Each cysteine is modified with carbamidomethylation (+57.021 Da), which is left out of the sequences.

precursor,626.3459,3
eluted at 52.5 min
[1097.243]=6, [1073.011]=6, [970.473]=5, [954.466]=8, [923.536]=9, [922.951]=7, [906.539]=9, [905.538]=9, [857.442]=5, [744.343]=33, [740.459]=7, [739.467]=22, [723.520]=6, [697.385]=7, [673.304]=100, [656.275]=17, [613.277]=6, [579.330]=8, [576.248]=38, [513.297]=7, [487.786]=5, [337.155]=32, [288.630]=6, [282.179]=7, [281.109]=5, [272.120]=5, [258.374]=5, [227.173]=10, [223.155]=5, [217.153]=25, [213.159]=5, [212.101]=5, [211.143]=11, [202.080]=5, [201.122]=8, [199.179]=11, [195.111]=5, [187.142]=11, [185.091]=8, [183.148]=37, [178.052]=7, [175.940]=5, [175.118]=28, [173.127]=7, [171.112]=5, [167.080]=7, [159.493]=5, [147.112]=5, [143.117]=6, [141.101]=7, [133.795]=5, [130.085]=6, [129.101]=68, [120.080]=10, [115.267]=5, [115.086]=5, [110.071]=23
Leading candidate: ILLKGDVPSPIAPPSGCR
Match probability: 90%
Mods: only the fixed ones | Monoisotopic mass: 1876.0241 Da | Precursor error: -4.4 ppm | Explained intensity: 56% | Source protein: Oligopeptide ABC transporter ATP-binding protein (SCO5480, O86575) | Order not shown by the fragments: L3-V7, P8-S9, P10-I11, P14-C17
Annotated peaks: 175.118 = y1; 576.248 = y5; 288.630 = y5^2+; 673.304 = y6; 337.155 = y6^2+; 744.343 = y7; 954.466 = y9; 227.173 = b2; 739.467 = b7; 923.536 = b9; 656.275 = y6-NH3; 905.538 = b9-H2O; 199.179 = a2; 167.080 = int. PS-H2O; 183.148 = int. PI-CO; 185.091 = int. PS; 195.111 = int. PP; 211.143 = int. PI; 272.120 = int. GDV; 282.179 = int. PIA; 906.539 = b9-H2O M+1

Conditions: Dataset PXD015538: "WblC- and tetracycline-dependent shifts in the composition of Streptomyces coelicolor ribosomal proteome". The biological material was derived from Streptomyces coelicolor A3(2). Conditions of this sample: strain: A3(2); material: 70S ribosome fraction; genotype: wild type; treatment: untreated. Protein cleavage by trypsin. MS2 spectra: HCD, acquired on Q Exactive.